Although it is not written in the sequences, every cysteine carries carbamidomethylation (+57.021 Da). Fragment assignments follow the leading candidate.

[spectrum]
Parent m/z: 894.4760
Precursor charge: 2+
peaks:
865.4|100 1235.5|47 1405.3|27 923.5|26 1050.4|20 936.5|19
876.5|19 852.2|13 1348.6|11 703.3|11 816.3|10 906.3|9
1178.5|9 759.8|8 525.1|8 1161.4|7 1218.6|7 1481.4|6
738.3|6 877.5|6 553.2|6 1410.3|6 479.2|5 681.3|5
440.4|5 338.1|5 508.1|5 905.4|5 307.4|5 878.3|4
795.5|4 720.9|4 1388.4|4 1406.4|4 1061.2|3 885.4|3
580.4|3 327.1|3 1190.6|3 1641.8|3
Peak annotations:
440.4 → b5
479.2 → y4
553.2 → b6
580.4 → y5
681.3 → y6
703.3 → y14²⁺
738.3 → b8
759.8 → y15²⁺
816.3 → y16²⁺
865.4 → y8
885.4 → precursor-H2O²⁺
905.4 → b10-H2O
906.3 → b10-NH3
923.5 → b10
936.5 → y9
1050.4 → y10
1161.4 → y11-NH3
1178.5 → y11
1190.6 → b13-H2O
1218.6 → y12-NH3
1235.5 → y12
1348.6 → y13
1641.8 → b17
Best candidate: VGLIGLGQNAPSTTTACK (0.99)
Modifications: only the fixed ones | Calculated monoisotopic mass: 1786.9247 Da | Precursor mass error: +7.1 ppm | Intensity explained: 73% | Backbone bonds with an ion: 13 of 17 | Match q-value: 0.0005 | Protein match: Leucine aminopeptidase 2, chloroplastic (Os02g0794700, Q6K669) | Residues: 173-190 | Protein's organism: Oryza sativa | Observed mass: 1786.937 Da

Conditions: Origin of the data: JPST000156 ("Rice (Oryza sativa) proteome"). The sample was sourced from Oryza sativa. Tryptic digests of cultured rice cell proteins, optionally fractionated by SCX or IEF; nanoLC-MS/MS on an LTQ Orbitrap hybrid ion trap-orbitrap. Conditions of this sample: material: undifferentiated cultured cells; extract: tryptic digest; fraction: IEF fraction 5. The protease used was trypsin. Run on LTQ Orbitrap. The fragment scans are low resolution (about ±0.5 m/z).